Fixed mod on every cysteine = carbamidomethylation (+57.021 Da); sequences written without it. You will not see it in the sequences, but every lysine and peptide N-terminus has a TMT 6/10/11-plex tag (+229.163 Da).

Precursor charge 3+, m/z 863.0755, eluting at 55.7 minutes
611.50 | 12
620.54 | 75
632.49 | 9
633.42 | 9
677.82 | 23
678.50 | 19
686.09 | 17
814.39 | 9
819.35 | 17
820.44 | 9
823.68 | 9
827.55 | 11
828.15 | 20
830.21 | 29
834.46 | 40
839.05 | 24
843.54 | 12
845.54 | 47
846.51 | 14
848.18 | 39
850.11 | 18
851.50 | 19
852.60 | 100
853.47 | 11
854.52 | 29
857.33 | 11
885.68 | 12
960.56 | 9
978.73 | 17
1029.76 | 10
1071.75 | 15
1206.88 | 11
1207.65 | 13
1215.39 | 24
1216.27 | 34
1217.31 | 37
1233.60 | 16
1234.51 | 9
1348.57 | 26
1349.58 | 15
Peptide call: SEGEGEAASADDGSLNTSGAGPK plus a sodium ion in place of a proton (+21.982 Da), site not determined, probability 40%
Observed mass: 2586.205 Da
Assignments: 677.82 y12(2+), 850.11 y16(2+), 885.68 y17(2+), 978.73 y19(2+), 1071.75 y21(2+), 632.49 b4, 1233.60 b11, 686.09 b12(2+), 1029.76 b20(2+), 814.39 y15(2+) or b15(2+), 960.56 y8 or b8, 857.33 precursor-18(3+), 1234.51 b11 M+1

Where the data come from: This one is from Homo sapiens. enzyme=trypsin. MS2 spectra: CID, acquired on Orbitrap Fusion Lumos. Fragment m/z values are accurate only to about 0.5.